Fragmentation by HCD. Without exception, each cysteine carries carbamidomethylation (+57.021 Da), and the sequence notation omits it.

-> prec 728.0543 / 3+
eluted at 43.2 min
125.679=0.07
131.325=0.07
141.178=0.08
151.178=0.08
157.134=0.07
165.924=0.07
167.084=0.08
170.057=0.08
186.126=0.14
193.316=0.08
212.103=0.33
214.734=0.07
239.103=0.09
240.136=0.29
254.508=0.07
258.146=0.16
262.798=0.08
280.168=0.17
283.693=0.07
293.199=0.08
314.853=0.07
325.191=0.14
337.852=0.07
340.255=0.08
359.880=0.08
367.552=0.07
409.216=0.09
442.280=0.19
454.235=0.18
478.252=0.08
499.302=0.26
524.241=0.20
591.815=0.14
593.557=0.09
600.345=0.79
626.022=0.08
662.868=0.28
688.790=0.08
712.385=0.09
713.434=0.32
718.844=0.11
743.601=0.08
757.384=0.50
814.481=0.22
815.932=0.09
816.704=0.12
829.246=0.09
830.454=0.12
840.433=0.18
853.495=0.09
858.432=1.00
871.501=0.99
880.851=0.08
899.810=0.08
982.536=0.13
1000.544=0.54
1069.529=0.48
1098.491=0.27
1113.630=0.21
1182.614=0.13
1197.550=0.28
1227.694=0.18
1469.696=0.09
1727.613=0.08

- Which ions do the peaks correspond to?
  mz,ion
442.28,y4
499.30,y5
600.35,y6
713.43,y7
814.48,y8
871.50,y9
1000.54,y10
1113.63,y11
662.87,y13 2+
757.38,b7
858.43,b8
478.25,b9 2+
1069.53,b10
1182.61,b11
591.82,b11 2+
853.50,y9-H2O
982.54,y10-H2O
840.43,b8-H2O
212.10,int PN
325.19,int PNL

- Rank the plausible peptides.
  GSRVDIETPNLEGTLTGPRLG, 0.99

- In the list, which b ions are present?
  b7, b8, b9, b10 and b11.